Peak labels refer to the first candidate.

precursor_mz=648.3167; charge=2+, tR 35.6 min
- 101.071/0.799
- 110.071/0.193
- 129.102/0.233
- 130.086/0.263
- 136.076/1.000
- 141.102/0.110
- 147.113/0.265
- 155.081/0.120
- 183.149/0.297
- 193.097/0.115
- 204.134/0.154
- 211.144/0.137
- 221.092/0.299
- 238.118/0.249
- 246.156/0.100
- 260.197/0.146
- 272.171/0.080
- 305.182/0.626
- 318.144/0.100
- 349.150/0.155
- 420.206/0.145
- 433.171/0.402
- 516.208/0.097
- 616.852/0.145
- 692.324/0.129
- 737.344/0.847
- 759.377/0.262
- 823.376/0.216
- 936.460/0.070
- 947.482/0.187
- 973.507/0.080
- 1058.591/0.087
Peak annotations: [(136.076, "immonium Y"), (737.344, "y6+"), (101.071, "immonium Q"), (221.092, "b2+"), (183.149, "int PL-CO"), (147.113, "y1+"), (130.086, "y1-NH3+"), (129.102, "y1-H2O+"), (947.482, "y8+"), (349.150, "b3+"), (420.206, "y3+"), (211.144, "int PL"), (155.081, "int PG"), (193.097, "a2+"), (318.144, "int PGY")]
Sequence: YGQPLPGYD(cam)TK
Chance of being right: 0.25
Close rivals: YGQPLPGYDTK(cam) 0.10
Too few site-determining ions to place the modification firmly.

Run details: Organism(s): Mus musculus. Recorded for this sample: strain: CD1; material: plasma; extract: heparin-bound fraction; health: normal pancreas. Protein cleavage by trypsin. Measurements were performed with Q Exactive as the instrument.